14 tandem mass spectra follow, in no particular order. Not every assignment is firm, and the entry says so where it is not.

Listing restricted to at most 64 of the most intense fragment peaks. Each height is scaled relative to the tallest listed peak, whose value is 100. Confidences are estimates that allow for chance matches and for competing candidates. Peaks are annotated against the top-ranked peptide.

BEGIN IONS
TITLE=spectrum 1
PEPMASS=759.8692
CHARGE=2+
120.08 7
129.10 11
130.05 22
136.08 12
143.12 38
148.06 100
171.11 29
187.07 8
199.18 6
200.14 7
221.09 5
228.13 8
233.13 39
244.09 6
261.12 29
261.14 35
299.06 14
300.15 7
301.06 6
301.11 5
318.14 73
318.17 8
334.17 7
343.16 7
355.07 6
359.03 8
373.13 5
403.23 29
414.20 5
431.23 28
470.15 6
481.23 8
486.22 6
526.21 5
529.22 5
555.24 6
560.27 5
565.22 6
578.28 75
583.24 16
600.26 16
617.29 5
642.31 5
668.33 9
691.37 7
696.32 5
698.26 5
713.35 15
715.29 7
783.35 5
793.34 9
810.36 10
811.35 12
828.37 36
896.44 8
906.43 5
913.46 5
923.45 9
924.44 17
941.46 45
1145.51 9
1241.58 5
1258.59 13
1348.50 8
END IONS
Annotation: 148.06 = y1 +E, 261.14 = y2 +L, 318.17 = y3 +G, 481.23 = y4 +Y, 578.28 = y5 +P, 691.37 = y6 +L, 171.11 = b2 +IG, 300.15 = b3 +E, 486.22 = b5 +GE, 600.26 = b6 +N, 713.35 = b7 +L, 828.37 = b8 +D, 941.46 = b9 +L, 1258.59 = b12 +PYG, 130.05 = y1-H2O, 560.27 = y5-H2O, 583.24 = b6-NH3, 696.32 = b7-NH3, 810.36 = b8-H2O, 811.35 = b8-NH3, 923.45 = b9-H2O, 924.44 = b9-NH3, 143.12 = a2, 913.46 = a9, 187.07 = GE internal, 200.14 = NL-CO internal, 221.09 = YG internal, 228.13 = NL internal, 233.13 = PY-CO internal, 244.09 = EN internal, 261.12 = PY internal, 301.11 = GEN internal, 318.14 = PYG internal, 334.17 = YGL internal, 343.16 = NLD internal, 373.13 = GEGE internal, 414.20 = GENL internal, 431.23 = LPYG internal, 136.08 = immonium Y
Proposed sequence: IGEGENLDLPYGLE (confidence 99%)

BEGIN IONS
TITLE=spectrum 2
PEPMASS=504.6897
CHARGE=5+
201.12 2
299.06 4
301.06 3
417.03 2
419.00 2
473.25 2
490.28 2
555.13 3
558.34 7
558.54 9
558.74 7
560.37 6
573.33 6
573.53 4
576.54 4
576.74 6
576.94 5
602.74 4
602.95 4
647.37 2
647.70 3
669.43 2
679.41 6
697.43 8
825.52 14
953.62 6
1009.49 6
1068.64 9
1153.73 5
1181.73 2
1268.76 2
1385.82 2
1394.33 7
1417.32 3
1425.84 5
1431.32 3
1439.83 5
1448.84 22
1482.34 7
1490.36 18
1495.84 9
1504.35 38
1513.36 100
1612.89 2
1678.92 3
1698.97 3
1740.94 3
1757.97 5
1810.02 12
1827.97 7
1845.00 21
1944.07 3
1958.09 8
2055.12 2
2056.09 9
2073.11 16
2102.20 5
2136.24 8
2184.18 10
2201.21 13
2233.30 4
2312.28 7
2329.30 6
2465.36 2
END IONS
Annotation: 1698.97 = y14, 647.37 = y16+++ +IQ, 2136.24 = y18 +PV, 2233.30 = y19 +P, 1810.02 = y15-NH3, 2329.30 = y20-H2O
Proposed sequence: ATNPPVIQEEKPKKKKKAQEDL (confidence 60%); else something else (confidence 40%)

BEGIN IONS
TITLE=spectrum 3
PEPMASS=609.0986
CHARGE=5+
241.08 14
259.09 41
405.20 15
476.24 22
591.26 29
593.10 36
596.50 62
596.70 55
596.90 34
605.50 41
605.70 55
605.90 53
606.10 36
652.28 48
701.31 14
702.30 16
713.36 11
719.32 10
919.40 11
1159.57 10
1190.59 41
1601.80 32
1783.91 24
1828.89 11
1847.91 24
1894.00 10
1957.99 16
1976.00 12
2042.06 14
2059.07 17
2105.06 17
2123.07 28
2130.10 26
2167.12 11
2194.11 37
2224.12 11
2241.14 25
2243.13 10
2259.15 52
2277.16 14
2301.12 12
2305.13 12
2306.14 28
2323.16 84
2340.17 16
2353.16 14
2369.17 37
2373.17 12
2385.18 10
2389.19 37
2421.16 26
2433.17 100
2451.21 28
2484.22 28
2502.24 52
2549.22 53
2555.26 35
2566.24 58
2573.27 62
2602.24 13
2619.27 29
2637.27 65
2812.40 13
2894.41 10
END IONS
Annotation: 405.20 = y3 +KEE, 476.24 = y4 +A, 591.26 = y5 +D, 719.32 = y6 +Q, 919.40 = y8 +AE, 652.28 = b5, 713.36 = b11++, 1847.91 = b14 +M[Oxidation]FK, 1976.00 = b15 +K, 2123.07 = b16 +F, 2194.11 = b17 +A, 2323.16 = b18 +E, 2451.21 = b19 +Q, 2566.24 = b20 +D, 2637.27 = b21 +A, 2894.41 = b23 +KE, 259.09 = y2-H2O, 701.31 = y6-H2O, 702.30 = y6-NH3, 2373.17 = y19-NH3, 1783.91 = b14-CH4SO, 1957.99 = b15-H2O, 2059.07 = b16-CH4SO, 2105.06 = b16-H2O, 2130.10 = b17-CH4SO, 2259.15 = b18-CH4SO, 2305.13 = b18-H2O, 2306.14 = b18-NH3, 2502.24 = b20-CH4SO, 2549.22 = b20-NH3, 2573.27 = b21-CH4SO, 2619.27 = b21-H2O, 605.50 = prec-H2O^5, 605.70 = prec-NH3^5, 605.90 = prec-NH3^5 isotope, 606.10 = prec-NH3^5 2nd isotope
Proposed sequence: HNERDRRIYANM[Oxidation]FKKFAEQDAKEE (confidence 90%)

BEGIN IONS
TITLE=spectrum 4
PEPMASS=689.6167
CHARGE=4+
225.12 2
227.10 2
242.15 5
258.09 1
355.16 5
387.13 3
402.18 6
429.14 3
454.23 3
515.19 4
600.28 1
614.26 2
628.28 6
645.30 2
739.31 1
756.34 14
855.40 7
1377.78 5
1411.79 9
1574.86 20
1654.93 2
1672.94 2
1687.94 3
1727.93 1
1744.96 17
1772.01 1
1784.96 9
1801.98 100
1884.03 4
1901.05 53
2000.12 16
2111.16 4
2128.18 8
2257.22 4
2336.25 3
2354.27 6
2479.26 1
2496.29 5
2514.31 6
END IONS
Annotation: 1411.79 = y12, 1574.86 = y13 +Y, 1687.94 = y14 +I, 1744.96 = y15 +G, 1801.98 = y16 +G, 1901.05 = y17 +V, 2000.12 = y18 +V, 2128.18 = y19 +Q, 2257.22 = y20 +E, 2354.27 = y21 +P, 2514.31 = y22 +C[Carbamidomethyl], 242.15 = b2 +IQ, 402.18 = b3 +C[Carbamidomethyl], 628.28 = b5 +PE, 756.34 = b6 +Q, 855.40 = b7 +V, 1727.93 = y15-NH3, 1784.96 = y16-NH3, 1884.03 = y17-NH3, 2111.16 = y19-NH3, 2336.25 = y21-H2O, 2496.29 = y22-H2O, 225.12 = b2-NH3, 739.31 = b6-NH3, 600.28 = a5, 227.10 = PE internal, 258.09 = C[Carbamidomethyl]P internal, 355.16 = PEQ internal, 387.13 = C[Carbamidomethyl]PE internal, 454.23 = PEQV internal, 515.19 = QC[Carbamidomethyl]PE internal
Proposed sequence: IQC[Carbamidomethyl]PEQVVGGIYGVLNRKRGHVFE (confidence 90%)

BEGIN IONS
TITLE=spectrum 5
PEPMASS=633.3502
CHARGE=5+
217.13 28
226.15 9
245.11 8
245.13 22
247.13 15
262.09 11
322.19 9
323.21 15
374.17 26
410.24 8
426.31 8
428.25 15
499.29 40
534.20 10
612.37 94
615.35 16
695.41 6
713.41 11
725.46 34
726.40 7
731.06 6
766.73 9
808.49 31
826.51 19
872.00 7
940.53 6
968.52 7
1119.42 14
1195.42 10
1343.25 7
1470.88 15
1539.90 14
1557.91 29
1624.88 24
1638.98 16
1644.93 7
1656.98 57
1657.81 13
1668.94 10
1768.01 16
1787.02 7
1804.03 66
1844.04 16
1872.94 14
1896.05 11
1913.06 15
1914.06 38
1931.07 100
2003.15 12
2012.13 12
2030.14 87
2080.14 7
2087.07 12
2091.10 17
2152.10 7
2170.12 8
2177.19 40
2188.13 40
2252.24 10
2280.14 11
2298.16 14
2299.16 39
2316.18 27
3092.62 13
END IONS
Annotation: 247.13 = y2 +VE, 1804.03 = y16, 2080.14 = y18 +FE, 2177.19 = y19 +P, 726.40 = y19+++, 428.25 = b4, 499.29 = b5 +A, 612.37 = b6 +I, 725.46 = b7 +L, 826.51 = b8 +T, 1787.02 = y16-NH3, 410.24 = b4-H2O, 808.49 = b8-H2O, 968.52 = b9-H2O, 323.21 = PPK internal, 374.17 = PFE internal, 426.31 = KIAI internal, 534.20 = C[Carbamidomethyl]PFE internal
Proposed sequence: DAKIAILTC[Carbamidomethyl]PFEPPKPKTKHKLDVTSVE (confidence 90%)

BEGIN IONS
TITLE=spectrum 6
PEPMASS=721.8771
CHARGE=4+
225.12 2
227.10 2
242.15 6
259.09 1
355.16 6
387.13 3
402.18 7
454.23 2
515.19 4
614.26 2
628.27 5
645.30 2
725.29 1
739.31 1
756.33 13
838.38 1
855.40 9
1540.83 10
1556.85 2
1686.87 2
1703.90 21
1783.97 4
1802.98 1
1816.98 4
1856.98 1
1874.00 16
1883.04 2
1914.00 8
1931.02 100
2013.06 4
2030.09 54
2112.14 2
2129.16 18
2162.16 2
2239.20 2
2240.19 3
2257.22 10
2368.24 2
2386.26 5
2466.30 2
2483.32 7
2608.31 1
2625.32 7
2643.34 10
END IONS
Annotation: 1540.83 = y13, 1703.90 = y14 +Y, 1816.98 = y15 +I, 1874.00 = y16 +G, 1931.02 = y17 +G, 2030.09 = y18 +V, 2129.16 = y19 +V, 2257.22 = y20 +Q, 2386.26 = y21 +E, 2483.32 = y22 +P, 2643.34 = y23 +C[Carbamidomethyl], 242.15 = b2 +IQ, 402.18 = b3 +C[Carbamidomethyl], 628.27 = b5 +PE, 756.33 = b6 +Q, 855.40 = b7 +V, 259.09 = y2-H2O, 1686.87 = y14-NH3, 1856.98 = y16-NH3, 1914.00 = y17-NH3, 2013.06 = y18-NH3, 2112.14 = y19-NH3, 2239.20 = y20-H2O, 2240.19 = y20-NH3, 2368.24 = y21-H2O, 2466.30 = y22-NH3, 2625.32 = y23-H2O, 225.12 = b2-NH3, 739.31 = b6-NH3, 838.38 = b7-NH3, 227.10 = PE internal, 355.16 = PEQ internal, 387.13 = C[Carbamidomethyl]PE internal, 454.23 = PEQV internal, 515.19 = QC[Carbamidomethyl]PE internal
Proposed sequence: IQC[Carbamidomethyl]PEQVVGGIYGVLNRKRGHVFEE (confidence 90%)

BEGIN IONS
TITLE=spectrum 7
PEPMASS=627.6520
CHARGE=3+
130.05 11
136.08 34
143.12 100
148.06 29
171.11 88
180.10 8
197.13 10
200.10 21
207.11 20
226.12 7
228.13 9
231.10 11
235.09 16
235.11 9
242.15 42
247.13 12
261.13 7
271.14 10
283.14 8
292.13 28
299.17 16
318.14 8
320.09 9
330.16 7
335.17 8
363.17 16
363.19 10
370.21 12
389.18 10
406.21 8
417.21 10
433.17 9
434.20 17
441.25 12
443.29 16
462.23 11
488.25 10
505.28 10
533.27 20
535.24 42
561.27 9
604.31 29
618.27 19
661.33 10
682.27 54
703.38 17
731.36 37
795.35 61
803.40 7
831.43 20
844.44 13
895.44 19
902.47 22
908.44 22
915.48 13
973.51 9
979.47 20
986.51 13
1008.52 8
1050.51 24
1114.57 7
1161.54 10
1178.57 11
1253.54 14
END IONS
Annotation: 148.06 = y1 +E, 235.09 = y2 +S, 363.19 = y3 +K, 535.24 = y5 +GD, 682.27 = y6 +M[Oxidation], 795.35 = y7 +L, 908.44 = y8 +I, 979.47 = y9 +A, 1050.51 = y10 +A, 1178.57 = y11 +Q, 171.11 = b2 +AV, 242.15 = b3 +A, 462.23 = b5 +YG, 533.27 = b6 +A, 604.31 = b7 +A, 703.38 = b8 +V, 831.43 = b9 +Q, 902.47 = b10 +A, 973.51 = b11 +A, 130.05 = y1-H2O, 231.10 = y4-NH3++, 618.27 = y6-CH4SO, 731.36 = y7-CH4SO, 844.44 = y8-CH4SO, 915.48 = y9-CH4SO, 986.51 = y10-CH4SO, 1114.57 = y11-CH4SO, 1161.54 = y11-NH3, 143.12 = a2, 505.28 = a6, 200.10 = QA internal, 207.11 = AY-CO internal, 228.13 = VQ internal, 235.11 = AY internal, 261.13 = LM[Oxidation] internal, 271.14 = QAA internal, 292.13 = AYG internal, 299.17 = AVQ internal, 320.09 = M[Oxidation]GD internal, 363.17 = AYGA internal, 370.21 = AAVQ internal, 433.17 = LM[Oxidation]GD internal, 136.08 = immonium Y
Proposed sequence: AVAYGAAVQAAILM[Oxidation]GDKSE (confidence 99%)

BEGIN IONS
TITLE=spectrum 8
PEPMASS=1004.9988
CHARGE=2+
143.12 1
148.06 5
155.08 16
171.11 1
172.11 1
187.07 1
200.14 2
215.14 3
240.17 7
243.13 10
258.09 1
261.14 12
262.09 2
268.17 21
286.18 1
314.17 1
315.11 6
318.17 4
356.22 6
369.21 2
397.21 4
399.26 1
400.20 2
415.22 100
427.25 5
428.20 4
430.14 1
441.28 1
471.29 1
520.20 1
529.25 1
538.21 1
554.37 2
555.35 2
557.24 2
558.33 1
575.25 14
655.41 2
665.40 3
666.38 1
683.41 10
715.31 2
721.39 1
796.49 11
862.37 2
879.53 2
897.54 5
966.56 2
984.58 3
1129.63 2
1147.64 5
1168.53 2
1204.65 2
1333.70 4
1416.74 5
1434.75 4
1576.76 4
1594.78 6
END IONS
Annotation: 148.06 = y1 +E, 261.14 = y2 +L, 318.17 = y3 +G, 415.22 = y4 +P, 575.25 = y5 +C[Carbamidomethyl], 862.37 = y8 +GET, 243.13 = b2 +IE, 356.22 = b3 +L, 427.25 = b4 +A, 555.35 = b5 +K, 683.41 = b6 +Q, 796.49 = b7 +I, 897.54 = b8 +T, 984.58 = b9 +S, 1147.64 = b10 +Y, 1204.65 = b11 +G, 1333.70 = b12 +E, 1434.75 = b13 +T, 1594.78 = b14 +C[Carbamidomethyl], 397.21 = y4-H2O, 557.24 = y5-H2O, 665.40 = b6-H2O, 666.38 = b6-NH3, 879.53 = b8-H2O, 966.56 = b9-H2O, 1129.63 = b10-H2O, 1416.74 = b13-H2O, 1576.76 = b14-H2O, 215.14 = a2, 399.26 = a4, 655.41 = a6, 143.12 = GL-CO internal, 155.08 = PG internal, 171.11 = GL internal, 187.07 = GE internal, 200.14 = AK internal, 258.09 = C[Carbamidomethyl]P internal, 262.09 = TC[Carbamidomethyl] internal, 268.17 = PGL internal, 314.17 = ELA internal, 315.11 = C[Carbamidomethyl]PG internal, 428.20 = C[Carbamidomethyl]PGL internal, 441.28 = LAKQ internal, 471.29 = KQIT internal
Proposed sequence: IELAKQITSYGETC[Carbamidomethyl]PGLE (confidence 99%)

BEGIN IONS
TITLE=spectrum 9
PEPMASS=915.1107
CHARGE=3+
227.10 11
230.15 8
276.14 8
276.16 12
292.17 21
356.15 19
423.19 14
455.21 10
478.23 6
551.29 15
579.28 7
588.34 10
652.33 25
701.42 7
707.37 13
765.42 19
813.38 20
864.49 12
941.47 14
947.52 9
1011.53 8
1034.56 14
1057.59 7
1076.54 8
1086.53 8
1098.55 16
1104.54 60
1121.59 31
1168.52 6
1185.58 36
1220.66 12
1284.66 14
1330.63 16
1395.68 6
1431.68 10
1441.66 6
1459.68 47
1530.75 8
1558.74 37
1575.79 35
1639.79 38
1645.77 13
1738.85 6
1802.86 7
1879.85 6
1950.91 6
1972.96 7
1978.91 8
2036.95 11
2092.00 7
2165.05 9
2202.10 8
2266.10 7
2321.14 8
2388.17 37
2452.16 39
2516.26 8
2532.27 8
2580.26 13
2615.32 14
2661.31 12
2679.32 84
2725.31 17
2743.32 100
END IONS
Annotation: 276.16 = y2 +KE, 423.19 = y3 +M[Oxidation], 551.29 = y4 +K, 652.33 = y5 +T, 765.42 = y6 +L, 864.49 = y7 +V, 1011.53 = y8 +M[Oxidation], 1098.55 = y9 +S, 1185.58 = y10 +S, 1284.66 = y11 +V, 1639.79 = y14 +PEE, 1802.86 = y15 +Y, 2036.95 = y17 +SF, 2165.05 = y18 +K, 2266.10 = y19 +T, 2452.16 = y21 +GE, 2580.26 = y22 +K, 292.17 = b2 +YK, 478.23 = b4 +GE, 579.28 = b5 +T, 707.37 = b6 +K, 941.47 = b8 +SF, 1104.54 = b9 +Y, 1330.63 = b11 +PE, 1459.68 = b12 +E, 1558.74 = b13 +V, 1645.77 = b14 +S, 1879.85 = b16 +SM[Oxidation], 1978.91 = b17 +V, 2092.00 = b18 +L, 2321.14 = b20 +TK, 588.34 = y5-CH4SO, 701.42 = y6-CH4SO, 947.52 = y8-CH4SO, 1034.56 = y9-CH4SO, 1121.59 = y10-CH4SO, 1220.66 = y11-CH4SO, 1395.68 = y12-H2O, 1575.79 = y14-CH4SO, 1738.85 = y15-CH4SO, 1972.96 = y17-CH4SO, 2202.10 = y19-CH4SO, 2388.17 = y21-CH4SO, 2516.26 = y22-CH4SO, 1086.53 = b9-H2O, 1441.66 = b12-H2O, 2532.27 = b22-CH4SO, 1076.54 = a9, 1431.68 = a12, 1530.75 = a13, 1950.91 = a17, 2743.32 = prec, 227.10 = PE internal, 230.15 = TK internal, 276.14 = KM[Oxidation] internal, 356.15 = PEE internal, 455.21 = PEEV internal
Proposed sequence: YKGETKSFYPEEVSSM[Oxidation]VLTKM[Oxidation]KE (confidence 99%)

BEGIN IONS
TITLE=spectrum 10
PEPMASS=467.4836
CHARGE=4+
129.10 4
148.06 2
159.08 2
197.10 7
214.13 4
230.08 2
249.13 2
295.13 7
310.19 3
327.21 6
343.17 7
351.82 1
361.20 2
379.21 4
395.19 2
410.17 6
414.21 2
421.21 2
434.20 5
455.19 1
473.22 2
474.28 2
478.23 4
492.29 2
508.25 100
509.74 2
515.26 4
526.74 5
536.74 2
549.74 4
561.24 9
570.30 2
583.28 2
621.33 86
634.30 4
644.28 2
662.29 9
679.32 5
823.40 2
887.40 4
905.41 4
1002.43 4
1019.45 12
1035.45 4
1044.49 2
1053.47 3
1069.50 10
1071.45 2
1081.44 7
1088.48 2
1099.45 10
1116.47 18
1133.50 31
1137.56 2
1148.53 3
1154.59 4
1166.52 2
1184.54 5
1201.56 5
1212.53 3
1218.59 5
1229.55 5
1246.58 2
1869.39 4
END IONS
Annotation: 148.06 = y1 +E, 295.13 = y2 +F, 508.25 = y4 +GR, 621.33 = y5 +L, 343.17 = b3 +GER, 414.21 = b4 +A, 561.24 = b5 +M[Oxidation], 662.29 = b6 +T, 905.41 = b8 +KD, 1019.45 = b9 +N, 1133.50 = b10 +N, 1246.58 = b11 +L, 434.20 = y3-NH3, 644.28 = b6-H2O, 887.40 = b8-H2O, 1002.43 = b9-NH3, 1069.50 = b10-CH4SO, 1116.47 = b10-NH3, 1229.55 = b11-NH3, 159.08 = a2, 634.30 = a6, 1218.59 = a11, 214.13 = GR internal, 230.08 = DN internal, 327.21 = LGR internal, 361.20 = GRF internal, 474.28 = LGRF internal
Proposed sequence: GERAM[Oxidation]TKDNNLLGRFE (confidence 98%)

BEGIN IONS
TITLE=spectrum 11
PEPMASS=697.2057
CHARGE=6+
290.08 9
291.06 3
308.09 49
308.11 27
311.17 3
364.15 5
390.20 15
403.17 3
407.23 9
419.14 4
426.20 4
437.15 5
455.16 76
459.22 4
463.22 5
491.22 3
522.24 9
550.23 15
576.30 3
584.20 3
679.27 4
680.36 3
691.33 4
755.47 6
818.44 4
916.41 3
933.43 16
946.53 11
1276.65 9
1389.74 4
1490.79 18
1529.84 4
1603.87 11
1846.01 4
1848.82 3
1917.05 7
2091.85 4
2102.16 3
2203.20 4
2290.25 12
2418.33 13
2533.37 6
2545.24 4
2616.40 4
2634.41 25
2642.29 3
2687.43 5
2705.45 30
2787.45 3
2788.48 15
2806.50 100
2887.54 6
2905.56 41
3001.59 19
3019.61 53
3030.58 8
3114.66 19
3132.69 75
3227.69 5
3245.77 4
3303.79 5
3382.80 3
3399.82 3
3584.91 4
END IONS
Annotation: 818.44 = y7, 946.53 = y8 +K, 1276.65 = y11 +TND, 1389.74 = y12 +I, 1490.79 = y13 +T, 1603.87 = y14 +I, 1846.01 = y16 +NK, 1917.05 = y17 +A, 2102.16 = y19 +GK, 2203.20 = y20 +T, 2290.25 = y21 +S, 2418.33 = y22 +K, 2533.37 = y23 +D, 2634.41 = y24 +T, 2705.45 = y25 +A, 2806.50 = y26 +T, 2905.56 = y27 +V, 3019.61 = y28 +N, 3132.69 = y29 +L, 3245.77 = y30 +I, 463.22 = b4, 576.30 = b5 +I, 691.33 = b6 +D, 933.43 = b9 +ANG, 2616.40 = y24-H2O, 2687.43 = y25-H2O, 2788.48 = y26-H2O, 2887.54 = y27-H2O, 3001.59 = y28-H2O, 3114.66 = y29-H2O, 3584.91 = y34-H2O, 916.41 = b9-NH3, 364.15 = TFD internal, 459.22 = TNDK internal, 491.22 = FDID internal
Proposed sequence: VTFDIDANGILNVTATDKSTGKANKITITNDKGRLSKEE (confidence 99%)

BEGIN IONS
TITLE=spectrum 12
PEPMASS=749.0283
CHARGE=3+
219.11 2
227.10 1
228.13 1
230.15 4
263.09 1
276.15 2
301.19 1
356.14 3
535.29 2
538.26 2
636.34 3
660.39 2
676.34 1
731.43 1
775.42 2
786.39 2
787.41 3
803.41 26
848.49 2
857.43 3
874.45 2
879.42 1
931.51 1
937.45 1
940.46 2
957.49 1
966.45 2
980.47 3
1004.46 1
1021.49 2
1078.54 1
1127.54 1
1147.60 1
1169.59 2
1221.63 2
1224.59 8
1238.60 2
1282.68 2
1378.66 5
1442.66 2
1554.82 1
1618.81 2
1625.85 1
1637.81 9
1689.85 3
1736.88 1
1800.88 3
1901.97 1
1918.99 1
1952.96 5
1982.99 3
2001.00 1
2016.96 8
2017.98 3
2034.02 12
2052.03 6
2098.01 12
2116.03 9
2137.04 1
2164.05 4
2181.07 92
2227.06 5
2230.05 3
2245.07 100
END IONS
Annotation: 263.09 = y2 +DE, 879.42 = y7, 980.47 = y8 +T, 1127.54 = y9 +F, 1224.59 = y10 +P, 1442.66 = y12 +AM[Oxidation], 2016.96 = y16, 803.41 = b6, 874.45 = b7 +A, 1021.49 = b8 +M[Oxidation], 1982.99 = b16, 2098.01 = b17 +D, 1378.66 = y12-CH4SO, 1952.96 = y16-CH4SO, 786.39 = b6-NH3, 857.43 = b7-NH3, 957.49 = b8-CH4SO, 1004.46 = b8-NH3, 1618.81 = b13-NH3, 1689.85 = b14-NH3, 1918.99 = b16-CH4SO, 2034.02 = b17-CH4SO, 775.42 = a6, 2245.07 = prec
Proposed sequence: VERRFDAM[Oxidation]PFTLRAFEDE (confidence 99%)

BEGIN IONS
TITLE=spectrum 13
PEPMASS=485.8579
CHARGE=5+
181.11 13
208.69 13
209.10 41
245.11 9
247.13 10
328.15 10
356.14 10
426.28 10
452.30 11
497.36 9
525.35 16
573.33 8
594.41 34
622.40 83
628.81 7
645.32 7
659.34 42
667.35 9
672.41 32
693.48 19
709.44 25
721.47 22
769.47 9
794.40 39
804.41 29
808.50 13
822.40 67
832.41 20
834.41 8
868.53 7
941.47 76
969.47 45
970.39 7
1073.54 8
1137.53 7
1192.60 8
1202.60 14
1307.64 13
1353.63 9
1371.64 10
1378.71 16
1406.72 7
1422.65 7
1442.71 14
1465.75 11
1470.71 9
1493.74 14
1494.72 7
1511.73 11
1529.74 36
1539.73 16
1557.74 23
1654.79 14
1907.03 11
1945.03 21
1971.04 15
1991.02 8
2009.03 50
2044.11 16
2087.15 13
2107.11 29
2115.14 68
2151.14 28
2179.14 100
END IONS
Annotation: 247.13 = y2 +VE, 573.33 = y5 +RVA, 672.41 = y6 +V, 868.53 = y8 +PV, 209.10 = b2 +HA, 1137.53 = b9, 1371.64 = b11 +FS, 1470.71 = b12 +V, 1557.74 = b13 +S, 1654.79 = b14 +P, 2009.03 = b17 +VVR, 2179.14 = b19 +VA, 328.15 = b3-H2O, 1073.54 = b9-CH4SO, 1307.64 = b11-CH4SO, 1353.63 = b11-H2O, 1493.74 = b13-CH4SO, 1539.73 = b13-H2O, 1945.03 = b17-CH4SO, 1991.02 = b17-H2O, 2044.11 = b18-CH4SO, 2115.14 = b19-CH4SO, 181.11 = a2, 1442.71 = a12, 1529.74 = a13, 2151.14 = a19, 426.28 = VRVA internal, 452.30 = PVVR internal, 622.40 = PVVRVA internal
Proposed sequence: HAHNM[Oxidation]RVM[Oxidation]KFSVSPVVRVAVE (confidence 99%)

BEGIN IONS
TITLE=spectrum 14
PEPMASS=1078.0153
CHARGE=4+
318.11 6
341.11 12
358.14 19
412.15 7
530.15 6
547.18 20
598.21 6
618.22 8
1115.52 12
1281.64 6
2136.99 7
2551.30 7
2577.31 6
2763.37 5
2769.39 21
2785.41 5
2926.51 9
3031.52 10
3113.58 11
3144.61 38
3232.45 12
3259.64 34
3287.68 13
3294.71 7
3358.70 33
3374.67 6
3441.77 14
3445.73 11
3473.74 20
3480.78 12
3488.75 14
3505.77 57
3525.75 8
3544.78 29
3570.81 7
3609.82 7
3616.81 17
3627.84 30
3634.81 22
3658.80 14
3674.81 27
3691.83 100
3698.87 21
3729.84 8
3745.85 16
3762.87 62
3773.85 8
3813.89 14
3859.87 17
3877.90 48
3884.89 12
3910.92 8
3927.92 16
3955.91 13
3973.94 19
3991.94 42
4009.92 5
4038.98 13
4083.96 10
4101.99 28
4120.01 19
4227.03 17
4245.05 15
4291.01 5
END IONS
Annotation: 1115.52 = y10, 2769.39 = y25, 3031.52 = y27 +YV, 3144.61 = y28 +L, 3259.64 = y29 +D, 3358.70 = y30 +V, 3505.77 = y31 +F, 3634.81 = y32 +E, 3691.83 = y33 +G, 3762.87 = y34 +A, 4120.01 = y37 +QND, 318.11 = b2 +[Acetyl]-M[Oxidation]Q, 547.18 = b4 +ND, 618.22 = b5 +A, 3294.71 = y30-CH4SO, 3441.77 = y31-CH4SO, 3488.75 = y31-NH3, 3570.81 = y32-CH4SO, 3616.81 = y32-H2O, 3627.84 = y33-CH4SO, 3674.81 = y33-NH3, 3698.87 = y34-CH4SO, 3745.85 = y34-NH3, 3813.89 = y35-CH4SO, 3927.92 = y36-CH4SO, 4101.99 = y37-H2O, 530.15 = b4-NH3, 358.14 = QND internal
Proposed sequence: [Acetyl]-M[Oxidation]QNDAGEFVDLYVPRKC[Carbamidomethyl]SASNRIIGAKDHASIQM[Oxidation]NVAE (confidence 90%)

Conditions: The analysed material came from Homo sapiens. Protease for the digest: Glu-C. Instrument used: Q Exactive. Fragments with a clear isotope pattern were recalculated as singly charged ions.